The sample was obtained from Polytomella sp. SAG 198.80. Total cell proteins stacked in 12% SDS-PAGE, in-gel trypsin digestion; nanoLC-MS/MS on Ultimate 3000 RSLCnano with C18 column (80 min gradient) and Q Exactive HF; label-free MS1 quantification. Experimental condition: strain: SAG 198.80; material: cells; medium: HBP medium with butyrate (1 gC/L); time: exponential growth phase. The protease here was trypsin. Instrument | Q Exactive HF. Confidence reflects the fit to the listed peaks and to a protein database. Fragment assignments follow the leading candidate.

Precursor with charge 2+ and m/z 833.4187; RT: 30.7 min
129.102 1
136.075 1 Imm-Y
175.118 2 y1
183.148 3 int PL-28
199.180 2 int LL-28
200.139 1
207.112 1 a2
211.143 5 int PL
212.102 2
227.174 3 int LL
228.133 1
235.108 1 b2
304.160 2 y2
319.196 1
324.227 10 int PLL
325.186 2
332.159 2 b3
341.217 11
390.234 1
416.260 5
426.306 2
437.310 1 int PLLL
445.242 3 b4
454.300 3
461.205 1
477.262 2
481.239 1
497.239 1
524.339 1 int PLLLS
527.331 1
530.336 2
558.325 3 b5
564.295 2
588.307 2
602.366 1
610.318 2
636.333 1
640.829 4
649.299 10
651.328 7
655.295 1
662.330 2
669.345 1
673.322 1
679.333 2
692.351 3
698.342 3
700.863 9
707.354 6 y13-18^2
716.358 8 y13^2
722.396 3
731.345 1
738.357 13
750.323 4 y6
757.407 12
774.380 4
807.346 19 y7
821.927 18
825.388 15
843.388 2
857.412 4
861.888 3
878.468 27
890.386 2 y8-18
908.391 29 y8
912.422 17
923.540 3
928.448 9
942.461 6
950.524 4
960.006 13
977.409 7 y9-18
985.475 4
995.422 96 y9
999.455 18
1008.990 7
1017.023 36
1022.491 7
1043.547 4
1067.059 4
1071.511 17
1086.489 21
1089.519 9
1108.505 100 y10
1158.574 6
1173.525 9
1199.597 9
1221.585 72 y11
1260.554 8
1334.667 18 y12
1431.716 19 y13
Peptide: YAPLLLSTGTSEEER, 99%
Mods: none
Formula: C72H116N18O27
Intensity explained: 51%
Backbone bonds with an ion: 10 of 14
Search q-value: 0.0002
Precursor neutral mass: 1664.823 Da
Residues the ladder does not order: Y1-A2, T10-E13